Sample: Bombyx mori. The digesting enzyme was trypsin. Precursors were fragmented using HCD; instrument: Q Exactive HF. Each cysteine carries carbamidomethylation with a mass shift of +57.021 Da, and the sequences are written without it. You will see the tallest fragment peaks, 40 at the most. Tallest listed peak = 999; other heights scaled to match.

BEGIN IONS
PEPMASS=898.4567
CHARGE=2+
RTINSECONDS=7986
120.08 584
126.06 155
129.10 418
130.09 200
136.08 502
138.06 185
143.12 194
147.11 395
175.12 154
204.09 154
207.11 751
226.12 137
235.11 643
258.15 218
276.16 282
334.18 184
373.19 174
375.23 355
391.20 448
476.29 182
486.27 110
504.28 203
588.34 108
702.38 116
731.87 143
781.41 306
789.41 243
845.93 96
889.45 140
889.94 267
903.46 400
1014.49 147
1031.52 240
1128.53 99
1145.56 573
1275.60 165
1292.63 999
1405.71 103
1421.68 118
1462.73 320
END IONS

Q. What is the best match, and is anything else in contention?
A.
1) SFVGIFNQNSNNVVEK | firm

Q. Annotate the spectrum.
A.
1292.63 y_11
207.11 a_2
235.11 b_2
120.08 immonium F
1145.56 y_10
391.20 b_4
129.10 y_1-H2O
903.46 y_8
147.11 y_1
375.23 y_3
1462.73 y_13
781.41 y_14++
276.16 y_2
889.94 precursor-NH3++
789.41 y_7
1031.52 y_9
258.15 y_2-H2O
504.28 b_5
130.09 y_1-NH3
334.18 b_3
476.29 a_5
373.19 b_4-H2O
1275.60 y_11-NH3
1014.49 y_9-NH3
731.87 y_13++
889.45 precursor-H2O++
1421.68 b_13
702.38 y_6
486.27 b_5-H2O
588.34 y_5
1405.71 y_12
1128.53 y_10-NH3
845.93 y_15-H2O++

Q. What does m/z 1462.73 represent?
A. m/z: 1462.73 | Ion: y_13 | Description: the last 13 residues (GIFNQNSNNVVEK), charge 1+

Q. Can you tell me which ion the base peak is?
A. m/z 1292.63 is identified as y_11, representing the last 11 residues (FNQNSNNVVEK), charge 1+.